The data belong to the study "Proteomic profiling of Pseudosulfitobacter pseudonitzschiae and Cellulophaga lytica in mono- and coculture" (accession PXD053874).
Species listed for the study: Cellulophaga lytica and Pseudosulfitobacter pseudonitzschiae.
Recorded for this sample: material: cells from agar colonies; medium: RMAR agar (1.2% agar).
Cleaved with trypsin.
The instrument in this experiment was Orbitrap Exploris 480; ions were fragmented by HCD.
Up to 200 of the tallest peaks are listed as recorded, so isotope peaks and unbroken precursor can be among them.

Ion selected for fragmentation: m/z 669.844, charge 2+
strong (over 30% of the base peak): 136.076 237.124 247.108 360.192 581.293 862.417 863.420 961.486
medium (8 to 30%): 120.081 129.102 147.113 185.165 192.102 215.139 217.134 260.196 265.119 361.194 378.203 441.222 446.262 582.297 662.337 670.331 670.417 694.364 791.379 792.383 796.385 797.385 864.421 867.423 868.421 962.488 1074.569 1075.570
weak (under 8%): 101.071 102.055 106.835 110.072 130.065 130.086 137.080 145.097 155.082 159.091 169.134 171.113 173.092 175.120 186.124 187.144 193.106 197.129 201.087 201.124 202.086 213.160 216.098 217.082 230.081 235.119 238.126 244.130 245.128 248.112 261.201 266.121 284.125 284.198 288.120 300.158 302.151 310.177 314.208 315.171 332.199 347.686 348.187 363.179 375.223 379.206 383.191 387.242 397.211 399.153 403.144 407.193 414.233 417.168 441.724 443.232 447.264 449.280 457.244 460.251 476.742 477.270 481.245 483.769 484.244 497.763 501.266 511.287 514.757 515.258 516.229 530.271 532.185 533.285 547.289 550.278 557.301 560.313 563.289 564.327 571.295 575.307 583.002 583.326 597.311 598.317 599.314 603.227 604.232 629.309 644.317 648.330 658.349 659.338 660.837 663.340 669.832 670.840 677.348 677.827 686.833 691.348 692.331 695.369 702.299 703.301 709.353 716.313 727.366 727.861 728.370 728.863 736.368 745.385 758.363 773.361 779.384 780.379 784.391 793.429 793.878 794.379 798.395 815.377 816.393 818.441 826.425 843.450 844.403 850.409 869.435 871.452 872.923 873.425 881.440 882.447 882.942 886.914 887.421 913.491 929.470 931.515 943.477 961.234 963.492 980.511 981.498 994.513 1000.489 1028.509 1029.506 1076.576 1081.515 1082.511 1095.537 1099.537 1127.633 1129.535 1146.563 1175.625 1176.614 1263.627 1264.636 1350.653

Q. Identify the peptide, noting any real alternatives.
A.
#1 YTLVAESEADLK: firm

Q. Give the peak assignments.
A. imm. E 102.055; y_1-H2O 129.102; y_1-NH3 130.086; imm. Y 136.076; imm. Y+i 137.080; y_1 147.113; internal VA 171.113; internal AE-CO 173.092; internal LV-CO 185.165; internal TL-CO 187.144; internal TL-H2O 197.129; internal AE 201.087; internal LV 213.160; internal TL 215.139; internal ES 217.082; a_2 237.124; a_2+i 238.126; b_2-H2O 247.108; b_2-H2O+i 248.112; y_2 260.196; y_2+i 261.201; b_2 265.119; b_2+i 266.121; internal LVA 284.198; internal AES 288.120; internal VAE 300.158; internal TLV 314.208; b_3-H2O 360.192; b_3-H2O+i 361.194; y_3 375.223; b_3 378.203; b_3+i 379.206; internal SEAD 403.144; y_4 446.262; y_4+i 447.264; b_4 477.270; y_9(2+) 481.245; y_5 575.307; b_6-H2O 659.338; precursor-H2O(2+) 660.837; y_6 662.337; y_6+i 663.340; b_6 677.348; y_7 791.379; y_7+i 792.383; y_8-H2O 844.403; y_8 862.417; y_8+i 863.420; y_8+2i 864.421; y_9-H2O 943.477; y_9 961.486; y_9+i 962.488; y_9+2i 963.492; y_10 1074.569; y_10+i 1075.570; y_10+2i 1076.576; y_11 1175.625

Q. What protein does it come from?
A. Transcription elongation factor GreA (greA, F0RE72, Cellulophaga lytica), residues 105 to 116.